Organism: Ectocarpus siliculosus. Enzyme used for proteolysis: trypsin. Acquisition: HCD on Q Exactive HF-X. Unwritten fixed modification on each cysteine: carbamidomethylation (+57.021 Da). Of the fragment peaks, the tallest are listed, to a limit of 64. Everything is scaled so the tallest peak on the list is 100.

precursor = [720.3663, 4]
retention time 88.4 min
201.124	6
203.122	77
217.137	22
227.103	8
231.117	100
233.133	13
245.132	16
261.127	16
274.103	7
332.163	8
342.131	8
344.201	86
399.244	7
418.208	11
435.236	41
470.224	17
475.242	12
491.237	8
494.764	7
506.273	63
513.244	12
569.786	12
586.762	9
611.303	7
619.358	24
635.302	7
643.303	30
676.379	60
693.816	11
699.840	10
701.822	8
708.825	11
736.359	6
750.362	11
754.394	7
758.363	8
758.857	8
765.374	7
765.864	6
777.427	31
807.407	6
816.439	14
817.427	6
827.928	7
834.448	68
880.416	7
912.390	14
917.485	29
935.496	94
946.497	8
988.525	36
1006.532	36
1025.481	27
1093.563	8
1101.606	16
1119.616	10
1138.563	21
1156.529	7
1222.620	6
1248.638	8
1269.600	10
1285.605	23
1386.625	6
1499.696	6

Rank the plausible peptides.
1. VMLMPEDKPETDLIM[Oxidation]IATGTGIAPYR - 95%

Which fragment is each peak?
y3 at 435.236 | y4 at 506.273 | y5 at 619.358 | y6 at 676.379 | y7 at 777.427 | y8 at 834.448 | y9 at 935.496 | y10 at 1006.532 | y11 at 1119.616 | b2 at 231.117 | b3 at 344.201 | b4 at 475.242 | b12 at 1386.625 | b12(2+) at 693.816 | b13(2+) at 750.362 | b15(2+) at 880.416 | b23(2+) at 1222.620 | y3-NH3 at 418.208 | y8-H2O at 816.439 | y8-NH3 at 817.427 | y9-H2O at 917.485 | y10-H2O at 988.525 | y10-H2O(2+) at 494.764 | y11-H2O at 1101.606 | y12-H2O at 1248.638 | a2 at 203.122 | internal ML-CO at 217.137 | internal PE at 227.103 | internal IM[Oxidation]-CO at 233.133 | internal ML at 245.132 | internal IM[Oxidation] at 261.127 | internal M[Oxidation]IA at 332.163 | internal PED at 342.131 | internal PEDK at 470.224

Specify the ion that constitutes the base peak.
It is b2 at m/z 231.117: the first 2 residues (VM), charge 1+.